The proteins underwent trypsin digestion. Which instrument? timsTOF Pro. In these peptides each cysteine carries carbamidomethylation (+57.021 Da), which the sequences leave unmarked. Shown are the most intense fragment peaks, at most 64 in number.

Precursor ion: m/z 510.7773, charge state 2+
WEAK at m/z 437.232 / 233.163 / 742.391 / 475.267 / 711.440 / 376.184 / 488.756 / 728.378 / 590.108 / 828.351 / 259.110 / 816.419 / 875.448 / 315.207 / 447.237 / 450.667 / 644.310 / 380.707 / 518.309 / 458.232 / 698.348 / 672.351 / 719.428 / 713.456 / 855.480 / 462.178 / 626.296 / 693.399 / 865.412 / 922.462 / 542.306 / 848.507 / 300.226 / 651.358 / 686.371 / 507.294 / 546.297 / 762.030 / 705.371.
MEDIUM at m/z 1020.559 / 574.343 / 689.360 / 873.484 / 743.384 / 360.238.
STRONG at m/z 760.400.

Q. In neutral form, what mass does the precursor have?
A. 1019.540 Da; that is (m/z − 1.00728) times 2.

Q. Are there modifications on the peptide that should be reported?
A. Yes, namely deamidation on N6.

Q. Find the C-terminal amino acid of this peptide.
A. That is lysine (K).

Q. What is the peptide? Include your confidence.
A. {"FIADVN(+0.98)GRK": "very high, 98%"}

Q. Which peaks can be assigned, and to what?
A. y3+ (360.238); y7++ (380.707); y4+ (475.267); b5+ (546.297); y6+ (689.360); y7-H2O+ (742.391); y7+ (760.400); y8-H2O+ (855.480); y8+ (873.484); p+ (1020.559)

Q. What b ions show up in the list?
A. b5.